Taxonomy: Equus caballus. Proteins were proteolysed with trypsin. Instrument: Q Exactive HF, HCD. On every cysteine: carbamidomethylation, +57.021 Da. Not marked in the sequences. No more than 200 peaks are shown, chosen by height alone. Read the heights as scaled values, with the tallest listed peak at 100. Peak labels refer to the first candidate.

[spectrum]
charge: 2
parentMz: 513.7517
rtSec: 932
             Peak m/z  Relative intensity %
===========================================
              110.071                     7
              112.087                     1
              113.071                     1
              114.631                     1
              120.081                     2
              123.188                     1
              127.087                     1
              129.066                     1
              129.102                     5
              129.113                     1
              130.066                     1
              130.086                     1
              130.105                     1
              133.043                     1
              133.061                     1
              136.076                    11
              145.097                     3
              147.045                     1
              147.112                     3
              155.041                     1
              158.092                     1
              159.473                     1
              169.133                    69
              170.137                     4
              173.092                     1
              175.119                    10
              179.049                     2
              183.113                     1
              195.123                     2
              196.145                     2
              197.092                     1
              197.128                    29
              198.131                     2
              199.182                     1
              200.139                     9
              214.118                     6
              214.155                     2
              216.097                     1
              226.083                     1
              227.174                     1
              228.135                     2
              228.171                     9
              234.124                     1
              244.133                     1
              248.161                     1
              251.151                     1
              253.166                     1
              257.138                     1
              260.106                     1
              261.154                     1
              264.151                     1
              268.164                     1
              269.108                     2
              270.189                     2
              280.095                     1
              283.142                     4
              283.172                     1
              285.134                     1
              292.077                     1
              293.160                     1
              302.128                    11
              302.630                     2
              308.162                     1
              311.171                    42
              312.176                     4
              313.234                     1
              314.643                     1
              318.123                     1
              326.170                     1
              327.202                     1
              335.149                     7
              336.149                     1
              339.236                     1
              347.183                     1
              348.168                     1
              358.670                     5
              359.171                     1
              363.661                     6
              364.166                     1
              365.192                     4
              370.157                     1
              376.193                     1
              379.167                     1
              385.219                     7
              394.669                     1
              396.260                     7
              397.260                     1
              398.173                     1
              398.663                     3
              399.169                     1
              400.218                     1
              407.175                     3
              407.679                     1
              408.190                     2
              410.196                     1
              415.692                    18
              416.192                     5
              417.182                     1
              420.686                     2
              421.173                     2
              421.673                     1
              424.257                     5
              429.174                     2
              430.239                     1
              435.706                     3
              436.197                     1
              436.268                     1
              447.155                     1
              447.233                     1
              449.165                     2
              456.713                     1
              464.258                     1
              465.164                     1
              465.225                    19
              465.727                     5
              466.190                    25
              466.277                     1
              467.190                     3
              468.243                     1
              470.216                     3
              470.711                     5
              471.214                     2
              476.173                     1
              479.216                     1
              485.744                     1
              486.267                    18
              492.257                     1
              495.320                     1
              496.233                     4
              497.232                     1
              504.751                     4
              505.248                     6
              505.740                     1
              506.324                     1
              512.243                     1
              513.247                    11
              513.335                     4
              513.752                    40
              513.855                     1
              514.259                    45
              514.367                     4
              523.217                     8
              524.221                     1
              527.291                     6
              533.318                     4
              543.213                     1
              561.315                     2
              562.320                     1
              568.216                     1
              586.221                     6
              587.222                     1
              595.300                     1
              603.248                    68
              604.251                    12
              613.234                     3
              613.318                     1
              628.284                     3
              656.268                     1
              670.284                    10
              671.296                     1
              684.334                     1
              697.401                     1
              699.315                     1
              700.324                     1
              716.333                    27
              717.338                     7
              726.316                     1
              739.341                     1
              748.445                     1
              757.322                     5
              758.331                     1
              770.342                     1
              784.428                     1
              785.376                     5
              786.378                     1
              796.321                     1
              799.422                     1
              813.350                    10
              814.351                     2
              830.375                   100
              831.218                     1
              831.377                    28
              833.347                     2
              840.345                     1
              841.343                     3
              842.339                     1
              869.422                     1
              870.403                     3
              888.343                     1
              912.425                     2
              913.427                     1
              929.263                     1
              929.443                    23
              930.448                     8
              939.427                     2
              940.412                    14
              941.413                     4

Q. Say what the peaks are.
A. 110.071 is immonium H | 112.087 is immonium R-NH3 | 129.113 is immonium R | 133.043 is immonium C(cam) | 158.092 is y1-NH3 | 169.133 is a2 | 170.137 is a2 M+1 | 175.119 is y1 | 197.128 is b2 | 198.131 is b2 M+1 | 200.139 is int(NI-CO) | 214.118 is int(VN) | 228.135 is int(NI) | 251.151 is int(IH) | 269.108 is int(HM) | 292.077 is int(MC) | 293.160 is b3-H2O | 302.128 is y4++ | 302.630 is y4++ M+1 | 311.171 is b3 | 312.176 is b3 M+1 | 318.123 is y2-NH3 | 327.202 is int(VNI) | 335.149 is y2 | 336.149 is y2 M+1 | 358.670 is y5++ | 359.171 is y5++ M+1 | 365.192 is int(NIH) | 396.260 is a4 | 397.260 is a4 M+1 | 407.175 is y6-NH3++ | 407.679 is y6-NH3++ M+1 | 415.692 is y6++ | 416.192 is y6++ M+1 | 424.257 is b4 | 449.165 is y3-NH3 | 456.713 is y7-NH3++ | 464.258 is int(VNIH) | 465.225 is y7++ | 465.727 is y7++ M+1 | 466.190 is y3 | 467.190 is y3 M+1 | 496.233 is int(NIHM) | 497.232 is int(NIHM) M+1 | 504.751 is prec-H2O++ | 513.752 is prec++ | 514.259 is prec++ M+1 | 533.318 is a5 | 561.315 is b5 | 562.320 is b5 M+1 | 586.221 is y4-NH3 | 587.222 is y4-NH3 M+1 | 603.248 is y4 | 604.251 is y4 M+1 | 716.333 is y5 | 717.338 is y5 M+1 | 813.350 is y6-NH3 | 814.351 is y6-NH3 M+1 | 830.375 is y6 | 831.377 is y6 M+1 | 912.425 is y7-NH3 | 913.427 is y7-NH3 M+1 | 929.443 is y7 | 930.448 is y7 M+1

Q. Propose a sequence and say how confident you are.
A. PVNIHMCR
ID confidence: 99%
Competing matches: nothing close

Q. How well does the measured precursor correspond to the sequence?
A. Error in ppm: -1.0 (calculated m/z 513.7522).

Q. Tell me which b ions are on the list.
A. b2, b3, b4 and b5.